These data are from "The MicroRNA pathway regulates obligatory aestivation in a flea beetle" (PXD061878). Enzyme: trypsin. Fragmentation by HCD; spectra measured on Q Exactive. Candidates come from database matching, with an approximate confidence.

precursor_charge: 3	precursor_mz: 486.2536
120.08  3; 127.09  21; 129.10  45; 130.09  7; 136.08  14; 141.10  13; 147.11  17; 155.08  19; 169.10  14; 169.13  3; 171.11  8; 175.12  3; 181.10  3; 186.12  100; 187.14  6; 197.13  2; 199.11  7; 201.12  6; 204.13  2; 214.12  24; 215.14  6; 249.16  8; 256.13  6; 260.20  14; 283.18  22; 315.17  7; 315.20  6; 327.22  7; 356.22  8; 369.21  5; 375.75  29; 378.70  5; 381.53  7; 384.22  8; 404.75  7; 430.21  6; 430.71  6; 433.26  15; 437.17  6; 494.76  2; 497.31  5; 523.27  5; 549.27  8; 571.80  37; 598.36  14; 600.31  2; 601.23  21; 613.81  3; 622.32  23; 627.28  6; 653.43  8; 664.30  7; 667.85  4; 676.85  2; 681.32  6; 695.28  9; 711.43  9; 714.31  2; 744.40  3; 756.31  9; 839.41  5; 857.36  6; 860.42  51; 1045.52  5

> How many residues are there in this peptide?
Length: 13 residues.

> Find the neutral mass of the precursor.
The m/z less the proton mass (1.00728), all multiplied by 3, is 1455.739 Da.

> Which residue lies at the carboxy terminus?
Lysine (K).

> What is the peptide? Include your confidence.
* NVTPGKPVDC(cam)EIK (99%)

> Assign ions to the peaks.
internal PG-CO at 127.09, y1-H2O at 129.10, y1-NH3 at 130.09, y1 at 147.11, internal PG at 155.08, internal PV-CO at 169.13, internal TP-CO at 171.11, internal TP-H2O at 181.10, a2 at 186.12, internal PV at 197.13, internal TP at 199.11, internal VT at 201.12, b2 at 214.12, internal TPG at 256.13, y2 at 260.20, internal PGK at 283.18, b3 at 315.17, y10+++ at 381.53, internal TPGK at 384.22, y7++ at 430.71, y8++ at 494.76, y9++ at 523.27, y4 at 549.27, y10++ at 571.80, internal PVDC(cam)E at 601.23, y11-NH3++ at 613.81, y11++ at 622.32, y5 at 664.30, internal PVDC(cam)EI at 714.31, y7 at 860.42